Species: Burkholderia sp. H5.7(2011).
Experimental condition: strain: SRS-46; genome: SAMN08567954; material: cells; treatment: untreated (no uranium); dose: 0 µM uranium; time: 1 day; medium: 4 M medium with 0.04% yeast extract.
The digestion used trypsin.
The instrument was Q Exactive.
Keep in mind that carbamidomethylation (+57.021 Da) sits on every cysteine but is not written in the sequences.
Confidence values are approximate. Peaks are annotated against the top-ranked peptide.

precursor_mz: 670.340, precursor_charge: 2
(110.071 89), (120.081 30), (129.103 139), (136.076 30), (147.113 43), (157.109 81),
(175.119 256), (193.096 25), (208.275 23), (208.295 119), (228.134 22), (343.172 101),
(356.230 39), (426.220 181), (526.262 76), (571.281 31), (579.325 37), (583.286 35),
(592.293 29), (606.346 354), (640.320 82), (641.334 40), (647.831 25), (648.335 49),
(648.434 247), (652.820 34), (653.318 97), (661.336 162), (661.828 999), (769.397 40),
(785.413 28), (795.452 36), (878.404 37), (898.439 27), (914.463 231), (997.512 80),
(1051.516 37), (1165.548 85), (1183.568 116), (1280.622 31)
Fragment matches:
ion	m/z
y1	175.119
y3	426.220
y6	769.397
y7	898.439
y8	997.512
y10	1183.568
y10^2	592.293
b3	343.172
b5	571.281
b7	785.413
b8	914.463
b9	1051.516
b9^2	526.262
b10	1165.548
b10^2	583.286
y1-H2O	157.109
prec-H2O^2	661.336
prec-NH3^2	661.828
Imm-H	110.071
Sequence: RGEVETIEHNR
Chance of being right: 99%
PTMs: none
Elemental formula: C54H90N20O20
Monoisotopic mass: 1338.6640 Da
Share of listed intensity explained: 64%
Bond coverage: 8 of 10
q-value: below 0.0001
Precursor neutral mass: 1338.665 Da
Order taken from the database: G2-E3, T6-I7